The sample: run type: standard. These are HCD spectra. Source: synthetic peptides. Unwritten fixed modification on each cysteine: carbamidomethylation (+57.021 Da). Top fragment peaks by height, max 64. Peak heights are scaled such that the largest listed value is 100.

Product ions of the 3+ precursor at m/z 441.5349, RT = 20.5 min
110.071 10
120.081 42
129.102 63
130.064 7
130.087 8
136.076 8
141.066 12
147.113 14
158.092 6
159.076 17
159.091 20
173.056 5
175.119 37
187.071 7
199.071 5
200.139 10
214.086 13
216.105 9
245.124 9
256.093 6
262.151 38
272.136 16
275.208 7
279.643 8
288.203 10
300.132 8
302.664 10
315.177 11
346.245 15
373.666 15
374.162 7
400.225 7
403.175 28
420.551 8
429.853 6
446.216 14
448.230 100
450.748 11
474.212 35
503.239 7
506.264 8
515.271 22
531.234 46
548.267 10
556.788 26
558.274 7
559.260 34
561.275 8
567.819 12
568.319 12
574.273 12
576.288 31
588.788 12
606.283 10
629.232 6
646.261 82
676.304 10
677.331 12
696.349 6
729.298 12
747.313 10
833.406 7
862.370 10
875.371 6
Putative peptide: RDMAGDTQWSR
Conf.: almost certain
Alternatives: none close
Modifications: none | Formula: C53H83N19O19S | Calculated monoisotopic mass: 1321.5833 Da | Precursor mass error: -0.3 ppm | Share of listed intensity explained: 54% | Measured neutral mass: 1321.583 Da | Residues the ladder does not order: R1-D2
Annotation:
  175.119 y1
  262.151 y2
  448.230 y3
  576.288 y4
  677.331 y5
  272.136 b2
  403.175 b3
  474.212 b4
  531.234 b5
  646.261 b6
  747.313 b7
  374.162 b7++
  875.371 b8
  158.092 y1-NH3
  245.124 y2-NH3
  216.105 y3-NH3++
  558.274 y4-H2O
  559.260 y4-NH3
  279.643 y4-H2O++
  629.232 b6-NH3
  729.298 b7-H2O
  446.216 a4
  503.239 a5
  173.056 int(GD)
  159.091 imm. W